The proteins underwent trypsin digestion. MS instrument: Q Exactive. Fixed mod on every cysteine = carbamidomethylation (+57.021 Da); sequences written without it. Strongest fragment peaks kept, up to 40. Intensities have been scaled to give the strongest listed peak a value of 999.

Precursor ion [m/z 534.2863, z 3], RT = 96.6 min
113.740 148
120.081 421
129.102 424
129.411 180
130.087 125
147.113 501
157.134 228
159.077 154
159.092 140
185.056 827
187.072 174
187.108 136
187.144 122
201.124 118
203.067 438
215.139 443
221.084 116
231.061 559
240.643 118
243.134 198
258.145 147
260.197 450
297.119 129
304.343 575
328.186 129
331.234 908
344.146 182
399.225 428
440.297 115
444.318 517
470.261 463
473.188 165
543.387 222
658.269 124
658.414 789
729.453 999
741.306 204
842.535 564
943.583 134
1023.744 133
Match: DDLENATLADVLALK, 99%
Chemical formula: C69H117N17O26
Calculated monoisotopic mass: 1599.8356 Da
Mass error: +0.9 ppm
Explained intensity: 69%
Precursor neutral mass: 1599.837 Da
Stretches of unproven order: N5-A6
Assigned peaks:
- 129.10: y1-H2O+
- 130.09: y1-NH3+
- 147.11: y1+
- 159.08: internal AD-CO
- 187.07: internal AD
- 187.14: internal TL-CO
- 203.07: a2+
- 215.14: internal TL
- 231.06: b2+
- 243.13: internal LE
- 260.20: y2+
- 328.19: internal DVL
- 331.23: y3+
- 344.15: b3+
- 399.23: internal LADV
- 444.32: y4+
- 473.19: b4+
- 543.39: y5+
- 658.27: b6+
- 658.41: y6+
- 729.45: y7+
- 741.31: b7-H2O+
- 842.54: y8+
- 943.58: y9+